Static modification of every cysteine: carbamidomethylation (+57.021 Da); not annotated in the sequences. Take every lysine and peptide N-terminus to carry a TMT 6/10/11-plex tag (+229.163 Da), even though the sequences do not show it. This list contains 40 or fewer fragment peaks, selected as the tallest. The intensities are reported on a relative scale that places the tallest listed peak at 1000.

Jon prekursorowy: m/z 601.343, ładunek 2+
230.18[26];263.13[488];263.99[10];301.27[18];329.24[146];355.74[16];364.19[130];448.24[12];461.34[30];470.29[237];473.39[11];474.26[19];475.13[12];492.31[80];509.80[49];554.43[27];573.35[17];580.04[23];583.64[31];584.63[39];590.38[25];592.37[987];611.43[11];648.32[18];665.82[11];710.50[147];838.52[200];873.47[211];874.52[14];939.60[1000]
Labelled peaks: 263.13: y(2) | 301.27: a(1) | 329.24: b(1) | 364.19: y(3) | 474.26: y(4)-H2O | 492.31: y(4) | 554.43: b(3) | 573.35: y(5)-H2O | 592.37: prec-H2O++ | 611.43: b(4) | 710.50: b(5) | 838.52: b(6) | 873.47: y(8) | 874.52: y(8) M+1 | 939.60: b(7)
What it could be:
1) VPQGVQTPF | very high, 99%
Modifications: only the fixed ones; Formula: C53[13C]4H89N12[15N]O15; Calculated monoisotopic mass: 1200.6706 Da; Backbone bonds with an ion: 6 of 8; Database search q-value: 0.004; Observed mass: 1200.671 Da; Specificity: one end was not made by the enzyme; Residues whose order the peaks leave open: P2-Q3, P8-F9

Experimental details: This one is from Homo sapiens. Sample details: run type: fraction series; strain: Jurkat; material: cells; health: T-cell acute lymphoblastic leukemia cell line; time: 4 hours; tmt channels: vehicle (DMSO) x3, ALV1 1 µM, ALV2 1 µM; fraction: 7. Protein digestion was performed with trypsin. The mass spectrometer used was Orbitrap Fusion Lumos, with CID as the fragmentation method. Fragment m/z values are accurate only to about 0.5.